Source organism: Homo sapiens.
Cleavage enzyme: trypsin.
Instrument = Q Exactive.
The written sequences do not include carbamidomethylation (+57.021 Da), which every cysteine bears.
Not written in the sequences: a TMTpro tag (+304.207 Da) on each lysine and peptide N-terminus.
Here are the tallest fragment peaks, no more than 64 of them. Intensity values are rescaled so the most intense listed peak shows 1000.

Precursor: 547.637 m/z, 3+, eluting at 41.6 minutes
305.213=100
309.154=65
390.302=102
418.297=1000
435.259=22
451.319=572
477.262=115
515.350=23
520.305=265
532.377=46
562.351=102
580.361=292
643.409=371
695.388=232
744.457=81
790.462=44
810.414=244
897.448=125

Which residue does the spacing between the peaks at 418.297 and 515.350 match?
Observed 97.053, residue mass 97.053, matched to proline (P).

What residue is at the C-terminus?
Lysine (K)

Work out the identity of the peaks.
451.319 [y1 +K] | 580.361 [y2 +E] | 695.388 [y3 +D] | 810.414 [y4 +D] | 897.448 [y5 +S] | 418.297 [b1 +L] | 515.350 [b2 +P] | 643.409 [b3 +Q] | 744.457 [b4 +T] | 562.351 [y2-18] | 390.302 [a1] | 305.213 [cleaved tag]

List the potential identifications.
LPQTSDDEK
Est. probability: 99%
Not ruled out: none in contention

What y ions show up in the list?
y1, y2, y3, y4 and y5.

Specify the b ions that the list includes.
b1, b2, b3 and b4.

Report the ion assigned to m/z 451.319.
You are looking at y1 at m/z 451.319, which corresponds to the last residue (K), charge 1+.